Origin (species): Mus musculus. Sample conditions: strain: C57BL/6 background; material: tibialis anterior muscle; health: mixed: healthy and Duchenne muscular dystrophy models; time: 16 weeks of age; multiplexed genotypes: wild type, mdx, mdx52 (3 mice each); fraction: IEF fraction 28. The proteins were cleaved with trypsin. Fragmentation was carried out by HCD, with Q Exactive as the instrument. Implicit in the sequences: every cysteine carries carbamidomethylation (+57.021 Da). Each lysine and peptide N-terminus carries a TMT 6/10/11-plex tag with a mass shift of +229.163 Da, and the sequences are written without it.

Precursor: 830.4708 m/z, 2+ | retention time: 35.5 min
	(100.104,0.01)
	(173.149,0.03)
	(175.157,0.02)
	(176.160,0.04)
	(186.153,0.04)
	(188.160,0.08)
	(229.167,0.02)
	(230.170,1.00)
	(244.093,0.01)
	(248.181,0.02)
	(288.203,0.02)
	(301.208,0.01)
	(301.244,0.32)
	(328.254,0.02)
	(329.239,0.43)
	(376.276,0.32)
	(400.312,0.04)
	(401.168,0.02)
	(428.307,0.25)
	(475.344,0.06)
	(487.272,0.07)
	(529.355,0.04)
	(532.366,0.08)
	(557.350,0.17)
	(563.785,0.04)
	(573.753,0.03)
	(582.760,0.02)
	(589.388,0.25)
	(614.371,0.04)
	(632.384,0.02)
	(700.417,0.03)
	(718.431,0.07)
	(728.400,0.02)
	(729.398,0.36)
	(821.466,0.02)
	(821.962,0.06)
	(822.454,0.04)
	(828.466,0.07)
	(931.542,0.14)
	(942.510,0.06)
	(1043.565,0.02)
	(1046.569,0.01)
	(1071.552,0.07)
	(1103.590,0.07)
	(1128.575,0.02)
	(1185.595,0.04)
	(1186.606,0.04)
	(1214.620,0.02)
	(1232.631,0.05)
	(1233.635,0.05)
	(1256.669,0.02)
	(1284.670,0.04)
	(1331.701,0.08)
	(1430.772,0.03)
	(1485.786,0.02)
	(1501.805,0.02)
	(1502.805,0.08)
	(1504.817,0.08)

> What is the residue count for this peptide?
Its length is 12 residues.

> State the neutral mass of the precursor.
1658.927 Da, where the mass equals 2 times (m/z − 1.00728).

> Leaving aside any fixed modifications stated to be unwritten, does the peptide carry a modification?
No.

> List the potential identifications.
VVEGDVNEGGVK
P(correct): 99%

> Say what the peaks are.
376.276: y1; 475.344: y2; 532.366: y3; 589.388: y4; 718.431: y5; 931.542: y7; 1046.569: y8; 1103.590: y9; 1232.631: y10; 1331.701: y11; 329.239: b1; 428.307: b2; 557.350: b3; 614.371: b4; 729.398: b5; 828.466: b6; 942.510: b7; 1071.552: b8; 1128.575: b9; 1185.595: b10; 1284.670: b11; 700.417: y5-H2O; 1214.620: y10-H2O; 301.244: a1; 400.312: a2; 529.355: a3; 1256.669: a11; 821.466: p-H2O 2+; 821.962: p-NH3 2+; 244.093: int NE; 401.168: int VEGD; 230.170: whole tag; 1186.606: b10 isotope; 1233.635: y10 isotope

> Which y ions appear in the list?
y1, y2, y3, y4, y5, y7, y8, y9, y10 and y11.

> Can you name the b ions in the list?
b1, b2, b3, b4, b5, b6, b7, b8, b9, b10 and b11.

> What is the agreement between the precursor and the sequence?
The m/z calculates to 830.4695, so the error is +1.5 ppm.

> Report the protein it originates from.
Receptor expression-enhancing protein (Reep1, A0A1D5RLF1), residues 211 to 222.